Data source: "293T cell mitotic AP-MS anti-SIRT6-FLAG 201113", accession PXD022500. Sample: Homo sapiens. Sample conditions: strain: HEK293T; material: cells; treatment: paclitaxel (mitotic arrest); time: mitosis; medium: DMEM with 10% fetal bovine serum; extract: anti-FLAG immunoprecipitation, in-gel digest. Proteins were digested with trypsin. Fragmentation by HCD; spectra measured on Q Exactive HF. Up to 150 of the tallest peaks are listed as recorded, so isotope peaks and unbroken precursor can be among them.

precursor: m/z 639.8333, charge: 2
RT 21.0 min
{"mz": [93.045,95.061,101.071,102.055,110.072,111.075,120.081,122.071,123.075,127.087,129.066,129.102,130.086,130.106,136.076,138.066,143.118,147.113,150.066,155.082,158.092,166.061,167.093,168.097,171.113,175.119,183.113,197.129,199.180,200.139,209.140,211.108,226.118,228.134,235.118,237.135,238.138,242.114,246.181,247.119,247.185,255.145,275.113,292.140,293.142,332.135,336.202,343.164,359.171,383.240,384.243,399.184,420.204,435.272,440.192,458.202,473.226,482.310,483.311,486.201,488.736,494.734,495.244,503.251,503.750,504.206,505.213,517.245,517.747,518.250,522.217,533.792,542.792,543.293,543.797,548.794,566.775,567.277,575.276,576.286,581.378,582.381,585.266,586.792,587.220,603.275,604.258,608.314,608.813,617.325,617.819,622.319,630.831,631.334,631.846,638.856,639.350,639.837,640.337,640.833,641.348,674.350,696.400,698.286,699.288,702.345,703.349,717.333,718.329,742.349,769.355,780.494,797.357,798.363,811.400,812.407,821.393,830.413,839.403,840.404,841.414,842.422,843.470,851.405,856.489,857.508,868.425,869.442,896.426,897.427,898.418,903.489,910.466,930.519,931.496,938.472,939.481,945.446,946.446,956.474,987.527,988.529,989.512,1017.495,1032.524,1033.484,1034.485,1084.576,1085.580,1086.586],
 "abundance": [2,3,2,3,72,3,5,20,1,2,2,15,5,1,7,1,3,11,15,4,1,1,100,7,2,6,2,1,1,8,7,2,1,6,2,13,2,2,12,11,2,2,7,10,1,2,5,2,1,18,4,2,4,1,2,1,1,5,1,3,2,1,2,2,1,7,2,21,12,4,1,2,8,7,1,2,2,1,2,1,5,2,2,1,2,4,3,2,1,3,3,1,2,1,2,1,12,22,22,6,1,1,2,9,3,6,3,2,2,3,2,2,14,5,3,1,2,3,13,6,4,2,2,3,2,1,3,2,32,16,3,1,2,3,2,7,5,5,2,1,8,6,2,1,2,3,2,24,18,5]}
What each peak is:
147.11,y1
246.18,y2
383.24,y3
482.31,y4
581.38,y5
696.40,y6
843.47,y7
987.53,y9
1084.58,y10
542.79,y10++
292.14,b2
698.29,b6
797.36,b7
399.18,b7++
896.43,b8
1033.48,b9
517.25,b9++
566.78,b10++
129.10,y1-H2O
130.09,y1-NH3
533.79,y10-H2O++
167.09,a1
868.43,a8
630.83,precursor-H2O++
639.84,precursor++
127.09,PG-CO internal
155.08,PG internal
209.14,VH-CO internal
237.14,VH internal
242.11,PGS internal
336.20,VVH internal
435.27,VVHV internal
504.21,PGSFD internal
603.28,PGSFDV internal
110.07,immonium H
120.08,immonium F
111.08,immonium H isotope
130.11,y1-H2O isotope
168.10,a1 isotope
238.14,VH internal isotope
247.19,y2 isotope
293.14,b2 isotope
384.24,y3 isotope
483.31,y4 isotope
505.21,PGSFD internal isotope
517.75,b9++ isotope
518.25,b9++ 2nd isotope
543.29,y10++ isotope
543.80,y10++ 2nd isotope
567.28,b10++ isotope
582.38,y5 isotope
631.33,precursor-H2O++ isotope
640.34,precursor++ isotope
640.83,precursor++ 2nd isotope
699.29,b6 isotope
798.36,b7 isotope
897.43,b8 isotope
988.53,y9 isotope
1034.49,b9 isotope
1085.58,y10 isotope
1086.59,y10 2nd isotope
Best hit: [Carbamidomethyl]-HPGSFDVVHVK [0.45]; alternatively H[Carbamidomethyl]PGSFDVVHVK [0.40]
The peaks do not settle the modification site.
Precursor neutral mass: 1277.652 Da